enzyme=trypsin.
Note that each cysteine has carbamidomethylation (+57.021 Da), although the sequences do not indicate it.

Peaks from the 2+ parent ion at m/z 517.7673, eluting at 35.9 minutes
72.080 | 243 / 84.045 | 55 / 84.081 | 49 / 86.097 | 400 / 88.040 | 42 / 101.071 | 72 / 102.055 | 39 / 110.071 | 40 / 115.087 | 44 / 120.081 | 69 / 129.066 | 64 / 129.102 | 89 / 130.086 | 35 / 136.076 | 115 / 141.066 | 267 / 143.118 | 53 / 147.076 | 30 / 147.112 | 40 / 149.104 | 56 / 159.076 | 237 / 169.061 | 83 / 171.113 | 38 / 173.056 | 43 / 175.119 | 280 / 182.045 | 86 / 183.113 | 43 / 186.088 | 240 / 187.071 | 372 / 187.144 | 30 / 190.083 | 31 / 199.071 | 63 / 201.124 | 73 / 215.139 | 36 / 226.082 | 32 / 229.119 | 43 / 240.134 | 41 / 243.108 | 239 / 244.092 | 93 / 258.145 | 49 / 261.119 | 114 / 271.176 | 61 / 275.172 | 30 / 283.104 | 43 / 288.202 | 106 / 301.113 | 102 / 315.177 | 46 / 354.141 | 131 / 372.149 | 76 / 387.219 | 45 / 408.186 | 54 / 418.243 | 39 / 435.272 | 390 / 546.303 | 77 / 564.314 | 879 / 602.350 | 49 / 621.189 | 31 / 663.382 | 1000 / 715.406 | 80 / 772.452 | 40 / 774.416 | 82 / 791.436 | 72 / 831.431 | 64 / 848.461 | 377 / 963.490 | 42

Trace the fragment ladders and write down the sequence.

The precursor at m/z 517.7673 with charge 2+ has a neutral mass of 1033.520 Da.

y ladder, starting at 19.018 for water plus a proton, read from the C-terminus:
y1 175.119: +156.101 = R
y2 288.202: +113.083 = L/I
y3 435.272: +147.070 = F
y4 564.314: +129.042 = E
y5 663.382: +99.068 = V
y6 791.436: +128.054 = Q
y7 848.461: +57.025 = G
y8 963.490: +115.029 = D
The gap from the last y ion to the whole peptide (MH+) is 71.04, which corresponds to A

b ladder, starting at 1.007 for a proton, read from the N-terminus:
b? 187.071: +186.064 = a mass that would fit W, or A + D, or E + G
b? 244.092: +57.021 = G
b? 372.149: +128.057 = Q

Record: peptide ADGQVEFLR, matched; mass 1033.519 Da, calculated. The masses do not tell L from I, so that choice is not read from the ladders.

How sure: near certain
Fragment ions:
| m/z | ion |
|---|---|
| 175.119 | y1 |
| 288.202 | y2 |
| 435.272 | y3 |
| 564.314 | y4 |
| 663.382 | y5 |
| 791.436 | y6 |
| 848.461 | y7 |
| 963.490 | y8 |
| 187.071 | b2 |
| 244.092 | b3 |
| 372.149 | b4 |
| 271.176 | y2-NH3 |
| 418.243 | y3-NH3 |
| 546.303 | y4-H2O |
| 774.416 | y6-NH3 |
| 387.219 | y6-H2O^2 |
| 831.431 | y7-NH3 |
| 169.061 | b2-H2O |
| 226.082 | b3-H2O |
| 354.141 | b4-H2O |
| 159.076 | a2 |
| 173.056 | DG internal |
| 186.088 | GQ internal |
| 201.124 | VE-CO internal |
| 229.119 | VE internal |
| 301.113 | DGQ internal |
| 72.080 | Imm-V |
| 84.045 | Imm-E-H2O |
| 86.097 | Imm-L/I |
| 88.040 | Imm-D |
| 101.071 | Imm-Q |
| 102.055 | Imm-E |
| 120.081 | Imm-F |